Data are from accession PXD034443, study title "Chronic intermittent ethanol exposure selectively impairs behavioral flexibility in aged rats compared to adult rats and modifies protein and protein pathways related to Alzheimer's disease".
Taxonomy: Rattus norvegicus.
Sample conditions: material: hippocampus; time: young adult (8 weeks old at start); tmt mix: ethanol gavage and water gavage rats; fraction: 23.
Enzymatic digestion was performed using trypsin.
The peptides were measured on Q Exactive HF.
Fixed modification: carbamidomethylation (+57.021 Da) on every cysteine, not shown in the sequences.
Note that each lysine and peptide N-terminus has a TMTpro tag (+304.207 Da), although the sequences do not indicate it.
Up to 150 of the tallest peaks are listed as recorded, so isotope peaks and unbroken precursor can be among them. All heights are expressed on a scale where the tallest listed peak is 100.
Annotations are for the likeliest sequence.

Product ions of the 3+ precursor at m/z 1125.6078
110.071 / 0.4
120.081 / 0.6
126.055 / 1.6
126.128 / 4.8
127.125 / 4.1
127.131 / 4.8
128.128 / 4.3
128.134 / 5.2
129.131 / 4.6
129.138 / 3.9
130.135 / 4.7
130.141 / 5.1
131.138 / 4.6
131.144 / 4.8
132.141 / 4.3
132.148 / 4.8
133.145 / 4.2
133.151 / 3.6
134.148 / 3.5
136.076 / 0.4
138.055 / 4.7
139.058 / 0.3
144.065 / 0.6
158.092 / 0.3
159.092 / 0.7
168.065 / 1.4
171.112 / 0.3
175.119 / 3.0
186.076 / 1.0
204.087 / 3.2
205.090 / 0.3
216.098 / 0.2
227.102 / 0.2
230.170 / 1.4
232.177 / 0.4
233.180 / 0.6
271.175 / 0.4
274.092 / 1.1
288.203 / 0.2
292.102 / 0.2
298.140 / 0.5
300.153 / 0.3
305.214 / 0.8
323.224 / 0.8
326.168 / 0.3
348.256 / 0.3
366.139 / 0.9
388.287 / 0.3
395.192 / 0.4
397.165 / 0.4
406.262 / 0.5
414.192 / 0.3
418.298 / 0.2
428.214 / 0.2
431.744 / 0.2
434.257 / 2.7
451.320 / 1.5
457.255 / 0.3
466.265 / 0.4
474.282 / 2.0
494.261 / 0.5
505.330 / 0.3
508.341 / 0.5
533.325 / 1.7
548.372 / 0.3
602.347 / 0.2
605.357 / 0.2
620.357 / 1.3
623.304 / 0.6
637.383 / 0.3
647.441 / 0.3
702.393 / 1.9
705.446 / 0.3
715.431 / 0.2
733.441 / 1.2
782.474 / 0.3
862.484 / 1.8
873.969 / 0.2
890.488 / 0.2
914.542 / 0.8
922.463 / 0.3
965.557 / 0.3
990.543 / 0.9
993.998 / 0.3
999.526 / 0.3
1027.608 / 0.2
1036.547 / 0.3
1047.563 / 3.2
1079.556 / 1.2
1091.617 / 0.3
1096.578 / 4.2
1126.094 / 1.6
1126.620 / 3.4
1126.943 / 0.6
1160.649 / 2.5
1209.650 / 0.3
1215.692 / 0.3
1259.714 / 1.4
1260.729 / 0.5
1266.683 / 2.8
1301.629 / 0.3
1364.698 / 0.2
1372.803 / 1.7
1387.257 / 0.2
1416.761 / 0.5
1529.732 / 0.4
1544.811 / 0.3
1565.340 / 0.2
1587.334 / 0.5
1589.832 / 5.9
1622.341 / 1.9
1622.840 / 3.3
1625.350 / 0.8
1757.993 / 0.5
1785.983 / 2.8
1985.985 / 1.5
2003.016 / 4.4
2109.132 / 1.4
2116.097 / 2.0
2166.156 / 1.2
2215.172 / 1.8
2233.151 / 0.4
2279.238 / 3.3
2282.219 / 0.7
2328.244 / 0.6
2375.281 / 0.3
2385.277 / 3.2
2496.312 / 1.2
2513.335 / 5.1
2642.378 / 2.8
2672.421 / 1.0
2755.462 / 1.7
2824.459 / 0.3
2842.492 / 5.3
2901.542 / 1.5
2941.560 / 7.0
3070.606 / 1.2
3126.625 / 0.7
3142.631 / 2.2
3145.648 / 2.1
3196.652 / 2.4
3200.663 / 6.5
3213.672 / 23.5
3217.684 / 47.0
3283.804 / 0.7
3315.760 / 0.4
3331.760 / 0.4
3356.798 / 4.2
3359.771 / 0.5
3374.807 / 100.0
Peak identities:
175.119,y1 +R
288.203,y2 +L
474.282,y3 +W
702.393,y5 +VE
999.526,y8 +PAE
1096.578,y9 +P
1266.683,y11 +GI
1589.832,y14 +PPE
2003.016,y17 +PCR
2116.097,y18 +L
2215.172,y19 +V
2328.244,y20 +I
2385.277,y21 +G
2513.335,y22 +Q
2642.378,y23 +E
2755.462,y24 +L
2842.492,y25 +S
2941.560,y26 +V
434.257,b1 +E
533.325,b2 +V
620.357,b3 +S
733.441,b4 +L
862.484,b5 +E
990.543,b6 +Q
1047.563,b7 +G
1160.649,b8 +I
1259.714,b9 +V
1372.803,b10 +L
1785.983,b13 +PCR
2109.132,b16 +PPE
2166.156,b17 +G
2279.238,b18 +I
2901.542,b24
158.092,y1-NH3
271.175,y2-NH3
457.255,y3-NH3
1079.556,y9-NH3
1985.985,y17-NH3
2496.312,y22-NH3
2824.459,y25-H2O
602.347,b3-H2O
715.431,b4-H2O
3070.606,b25-NH3
406.262,a1
505.330,a2
705.446,a4
1757.993,a13
3374.807,precursor
298.140,int(PAE)
300.153,int(EGI)
395.192,int(PPAE)
414.192,int(PCR)
428.214,int(LEQG)
494.261,int(PPEGI)
623.304,int(PPAEVE)
159.092,imm(W)
305.214,whole tag
126.128,reporter
127.125,reporter
127.131,reporter
128.128,reporter
128.134,reporter
129.131,reporter
129.138,reporter
130.135,reporter
130.141,reporter
131.138,reporter
131.144,reporter
132.141,reporter
132.148,reporter
133.145,reporter
133.151,reporter
134.148,reporter
Hits: {"EVSLEQGIVLPCRPPEGIPPAEVEWLR": "99%"}
Mods: only the fixed ones; Elemental formula: C146[13C]7H245N37[15N]2O44S; Calculated mass: 3373.8029 Da; Precursor error: -0.4 ppm; Share of listed intensity explained: 66%; Backbone bonds with an ion: 19 of 26; Protein match: Netrin receptor UNC5A (Unc5a, O08721); Precursor neutral mass: 3373.802 Da; Residues the ladder does not order: P11-R13, P14-E16, P20-E22, V23-E24